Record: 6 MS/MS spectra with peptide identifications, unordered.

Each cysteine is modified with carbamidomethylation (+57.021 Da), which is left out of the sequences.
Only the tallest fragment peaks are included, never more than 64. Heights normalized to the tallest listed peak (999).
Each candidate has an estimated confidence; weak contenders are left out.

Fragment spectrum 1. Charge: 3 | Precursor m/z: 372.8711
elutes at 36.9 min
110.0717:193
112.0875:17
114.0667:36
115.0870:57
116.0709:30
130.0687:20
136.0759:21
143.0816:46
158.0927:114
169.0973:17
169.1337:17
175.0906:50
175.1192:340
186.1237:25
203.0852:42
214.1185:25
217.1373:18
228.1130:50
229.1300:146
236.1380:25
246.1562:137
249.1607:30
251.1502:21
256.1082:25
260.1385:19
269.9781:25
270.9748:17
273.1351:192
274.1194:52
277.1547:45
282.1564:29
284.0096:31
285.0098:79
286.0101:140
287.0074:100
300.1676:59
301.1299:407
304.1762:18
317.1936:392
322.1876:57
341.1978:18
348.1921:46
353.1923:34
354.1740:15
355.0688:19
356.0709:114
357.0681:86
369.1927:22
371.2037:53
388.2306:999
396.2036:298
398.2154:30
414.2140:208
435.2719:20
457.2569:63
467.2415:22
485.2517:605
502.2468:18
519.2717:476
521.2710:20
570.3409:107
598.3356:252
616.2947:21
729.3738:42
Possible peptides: {"HYIAIMAAAR": 0.99}
Molecular formula: C50H81N15O12S; Measured neutral mass: 1115.591 Da
Assignments:
175.1192  y1+
246.1562  y2+
317.1936  y3+
388.2306  y4+
519.2717  y5+
260.1385  y5++
301.1299  b2+
414.2140  b3+
485.2517  b4+
598.3356  b5+
729.3738  b6+
158.0927  y1-NH3+
229.1300  y2-NH3+
300.1676  y3-NH3+
371.2037  y4-NH3+
502.2468  y5-NH3+
396.2036  b3-H2O+
467.2415  b4-H2O+
273.1351  a2+
457.2569  a4+
570.3409  a5+
115.0870  internal AA-CO
143.0816  internal AA
175.0906  internal MA-CO
203.0852  internal MA
214.1185  internal AAA
249.1607  internal YI-CO
277.1547  internal YI
348.1921  internal YIA
110.0717  immonium H
112.0875  immonium R-NH3
136.0759  immonium Y

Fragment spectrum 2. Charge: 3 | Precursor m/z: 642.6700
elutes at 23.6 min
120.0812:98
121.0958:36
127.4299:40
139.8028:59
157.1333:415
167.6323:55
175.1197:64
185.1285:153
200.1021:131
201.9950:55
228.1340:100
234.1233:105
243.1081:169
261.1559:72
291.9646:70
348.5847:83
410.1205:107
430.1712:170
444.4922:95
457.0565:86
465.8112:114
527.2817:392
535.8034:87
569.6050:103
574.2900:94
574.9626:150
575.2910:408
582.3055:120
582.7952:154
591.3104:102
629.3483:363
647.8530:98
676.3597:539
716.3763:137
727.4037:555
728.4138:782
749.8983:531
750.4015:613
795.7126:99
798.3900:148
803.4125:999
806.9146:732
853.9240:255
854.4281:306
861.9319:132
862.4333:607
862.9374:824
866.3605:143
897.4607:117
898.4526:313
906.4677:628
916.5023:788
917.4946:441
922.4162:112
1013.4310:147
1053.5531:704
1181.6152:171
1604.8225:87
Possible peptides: {"IAQNFGLQHLSSGHFLR at M+1": 0.90}
Molecular formula: C87H133N27O23; Measured neutral mass: 1924.988 Da (M+1 peak)
Assignments:
175.1197  y1+
629.3483  y5+
716.3763  y6+
803.4125  y7+
916.5023  y8+
1053.5531  y9+
527.2817  y9++
1181.6152  y10+
591.3104  y10++
647.8530  y11++
676.3597  y12++
749.8983  y13++
806.9146  y14++
906.4677  y16++
185.1285  b2+
574.2900  b5+
582.3055  y10-H2O++
582.7952  y10-NH3++
861.9319  y15-H2O++
862.4333  y15-NH3++
897.4607  y16-H2O++
157.1333  a2+
200.1021  internal AQ
243.1081  internal QN
120.0812  immonium F
575.2910  b5+ M+1
750.4015  y13++ M+1
862.9374  y15-NH3++ M+1

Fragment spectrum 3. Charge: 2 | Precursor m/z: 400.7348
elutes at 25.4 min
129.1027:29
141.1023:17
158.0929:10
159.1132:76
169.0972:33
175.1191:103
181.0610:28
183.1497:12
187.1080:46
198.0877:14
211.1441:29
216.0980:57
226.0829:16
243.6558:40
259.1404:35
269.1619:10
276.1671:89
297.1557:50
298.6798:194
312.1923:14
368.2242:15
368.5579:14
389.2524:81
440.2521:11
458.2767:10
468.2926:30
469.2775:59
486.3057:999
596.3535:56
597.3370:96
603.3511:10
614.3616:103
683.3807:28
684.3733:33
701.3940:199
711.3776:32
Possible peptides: {"VSQPLTR": 0.99}
Molecular formula: C34H61N11O11; Measured neutral mass: 799.455 Da
Assignments:
175.1191  y1+
276.1671  y2+
389.2524  y3+
486.3057  y4+
243.6558  y4++
614.3616  y5+
701.3940  y6+
187.1080  b2+
158.0929  y1-NH3+
259.1404  y2-NH3+
468.2926  y4-H2O+
469.2775  y4-NH3+
596.3535  y5-H2O+
597.3370  y5-NH3+
298.6798  y5-H2O++
683.3807  y6-H2O+
684.3733  y6-NH3+
169.0972  b2-H2O+
297.1557  b3-H2O+
159.1132  a2+
183.1497  internal PL-CO
198.0877  internal SQ-H2O
211.1441  internal PL
216.0980  internal SQ
312.1923  internal PLT
440.2521  internal QPLT

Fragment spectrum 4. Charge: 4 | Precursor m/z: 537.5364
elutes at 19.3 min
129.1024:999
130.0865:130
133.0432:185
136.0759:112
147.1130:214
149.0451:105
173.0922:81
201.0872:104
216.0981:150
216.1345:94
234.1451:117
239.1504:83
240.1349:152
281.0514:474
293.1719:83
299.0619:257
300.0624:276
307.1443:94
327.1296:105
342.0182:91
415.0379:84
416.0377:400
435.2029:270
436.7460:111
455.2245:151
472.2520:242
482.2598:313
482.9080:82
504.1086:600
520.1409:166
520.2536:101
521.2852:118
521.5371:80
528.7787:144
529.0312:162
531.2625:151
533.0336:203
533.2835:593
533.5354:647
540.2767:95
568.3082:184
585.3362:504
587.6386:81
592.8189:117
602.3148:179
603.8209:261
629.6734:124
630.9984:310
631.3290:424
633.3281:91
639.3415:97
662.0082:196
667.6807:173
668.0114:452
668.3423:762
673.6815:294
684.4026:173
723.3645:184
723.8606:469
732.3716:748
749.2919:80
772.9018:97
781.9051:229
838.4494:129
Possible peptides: {"KQSQLVQEKDHLRGEHSK": 0.99}
Molecular formula: C90H151N31O30; Measured neutral mass: 2146.116 Da
Assignments:
147.1130  y1+
234.1451  y2+
482.2598  y8++
603.8209  y10++
668.3423  y11++
732.3716  y12++
781.9051  y13++
838.4494  y14++
630.9984  y16+++
673.6815  y17+++
472.2520  b4+
585.3362  b5+
293.1719  b5++
684.4026  b6+
592.8189  b10++
667.6807  b17+++
129.1024  y1-H2O+
130.0865  y1-NH3+
216.1345  y2-H2O+
531.2625  y9-NH3++
723.3645  y12-H2O++
723.8606  y12-NH3++
772.9018  y13-H2O++
239.1504  b2-H2O+
240.1349  b2-NH3+
455.2245  b4-NH3+
568.3082  b5-NH3+
533.0336  parent-H2O++++
533.2835  parent-NH3++++
216.0981  internal QS
533.5354  parent-NH3++++ M+1
631.3290  y16+++ M+1

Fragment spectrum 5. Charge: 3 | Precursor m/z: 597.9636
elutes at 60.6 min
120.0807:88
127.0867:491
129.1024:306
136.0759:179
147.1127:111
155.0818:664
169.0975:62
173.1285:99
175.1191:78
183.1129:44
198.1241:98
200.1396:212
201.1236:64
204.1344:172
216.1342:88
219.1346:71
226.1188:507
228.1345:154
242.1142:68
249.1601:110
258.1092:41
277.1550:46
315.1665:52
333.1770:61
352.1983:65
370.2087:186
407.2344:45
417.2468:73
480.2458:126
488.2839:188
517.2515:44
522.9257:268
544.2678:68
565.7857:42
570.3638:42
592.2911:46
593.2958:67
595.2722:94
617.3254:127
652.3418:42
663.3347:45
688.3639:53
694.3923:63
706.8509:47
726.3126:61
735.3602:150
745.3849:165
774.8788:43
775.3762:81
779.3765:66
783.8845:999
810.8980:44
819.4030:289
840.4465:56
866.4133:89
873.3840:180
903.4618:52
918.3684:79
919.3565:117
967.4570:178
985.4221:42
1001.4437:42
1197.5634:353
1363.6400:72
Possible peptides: {"GPAPGSKPVQFMDFEGK": 0.99}
Molecular formula: C81H122N20O24S; Measured neutral mass: 1790.869 Da
Assignments:
147.1127  y1+
204.1344  y2+
333.1770  y3+
480.2458  y4+
595.2722  y5+
726.3126  y6+
873.3840  y7+
1001.4437  y8+
1197.5634  y10+
663.3347  y11++
706.8509  y12++
735.3602  y13++
783.8845  y14++
522.9257  y14+++
819.4030  y15++
155.0818  b2+
226.1188  b3+
129.1024  y1-H2O+
315.1665  y3-H2O+
774.8788  y14-H2O++
775.3762  y14-NH3++
810.8980  y15-NH3++
127.0867  a2+
198.1241  a3+
592.2911  parent-NH3+++
169.0975  internal PA
200.1396  internal VQ-CO
216.1342  internal SK
228.1345  internal VQ
242.1142  internal PGS
370.2087  internal PGSK
120.0807  immonium F

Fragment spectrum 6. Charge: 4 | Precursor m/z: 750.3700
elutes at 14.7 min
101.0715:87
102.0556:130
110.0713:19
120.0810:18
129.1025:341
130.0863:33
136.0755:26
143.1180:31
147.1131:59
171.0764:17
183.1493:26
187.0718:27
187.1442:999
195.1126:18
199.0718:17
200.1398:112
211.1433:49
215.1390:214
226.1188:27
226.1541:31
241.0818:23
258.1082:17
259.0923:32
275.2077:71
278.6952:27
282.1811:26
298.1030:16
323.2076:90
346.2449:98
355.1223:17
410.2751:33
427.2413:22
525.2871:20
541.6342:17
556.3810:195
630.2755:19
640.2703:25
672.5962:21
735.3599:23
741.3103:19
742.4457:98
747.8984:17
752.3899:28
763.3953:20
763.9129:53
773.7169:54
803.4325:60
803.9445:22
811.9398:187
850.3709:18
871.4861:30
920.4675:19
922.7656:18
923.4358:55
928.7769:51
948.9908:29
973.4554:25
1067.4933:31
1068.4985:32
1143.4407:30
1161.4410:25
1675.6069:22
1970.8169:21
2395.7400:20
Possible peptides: {"TLEENKEEEGSEPPKAETQEGEPIAKK at M+1": 0.90}
Molecular formula: C126H205N33O51; Measured neutral mass: 2997.451 Da (M+1 peak)
Assignments:
147.1131  y1+
275.2077  y2+
346.2449  y3+
556.3810  y5+
278.6952  y5++
742.4457  y7+
871.4861  y8+
811.9398  y15++
541.6342  y15+++
215.1390  b2+
973.4554  b8+
129.1025  y1-H2O+
130.0863  y1-NH3+
427.2413  y8-H2O++
803.4325  y15-NH3++
187.1442  a2+
183.1493  internal PI-CO
187.0718  internal EG
195.1126  internal PP
200.1398  internal KA
211.1433  internal PI
226.1541  internal PK
241.0818  internal EE-H2O
258.1082  internal QE
259.0923  internal EE
282.1811  internal PIA
323.2076  internal PPK
410.2751  internal PIAK
101.0715  immonium Q
102.0556  immonium E

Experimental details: The sample comes from Homo sapiens. Protease for the digest: trypsin. The spectra were recorded with HCD fragmentation.